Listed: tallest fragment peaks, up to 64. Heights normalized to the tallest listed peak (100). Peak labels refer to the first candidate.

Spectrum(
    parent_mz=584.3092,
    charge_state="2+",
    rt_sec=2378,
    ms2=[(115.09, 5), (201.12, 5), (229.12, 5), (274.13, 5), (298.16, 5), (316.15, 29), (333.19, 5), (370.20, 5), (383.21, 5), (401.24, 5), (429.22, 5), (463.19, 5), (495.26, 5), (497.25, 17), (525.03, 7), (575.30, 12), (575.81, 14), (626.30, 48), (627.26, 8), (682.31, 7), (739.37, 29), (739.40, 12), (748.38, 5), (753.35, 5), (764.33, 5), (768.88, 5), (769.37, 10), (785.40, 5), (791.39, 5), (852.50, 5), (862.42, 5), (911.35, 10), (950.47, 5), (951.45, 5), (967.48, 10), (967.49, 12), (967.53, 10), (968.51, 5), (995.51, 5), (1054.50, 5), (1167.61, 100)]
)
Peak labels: 383.21 is y3 +HAR, 497.25 is y4 +N, 626.30 is y5 +E, 739.37 is y6 +I, 370.20 is y6^2, 967.49 is y8 +DL, 201.12 is b2 +LS, 316.15 is b3 +D, 785.40 is b7, 950.47 is y8-17, 575.30 is p-18^2, 575.81 is p-17^2, 1167.61 is p
Possible identities:
- LSDLIENHAR [high]
Chemical formula: C49H82N16O17; Protein match: Alpha-tocopherol transfer protein (D915_000833, A0A4E0RHZ7); Location: 262-271; Organism: Fasciola hepatica; Order not shown by the fragments: L1-S2, H8-R10

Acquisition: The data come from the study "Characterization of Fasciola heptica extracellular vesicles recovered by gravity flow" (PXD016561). Derived from Fasciola hepatica. Conditions of this sample: material: extracellular vesicles from excretory-secretory products; time: adult stage, 5 h culture; extract: gravity flow dialysis isolation. The digestion used trypsin.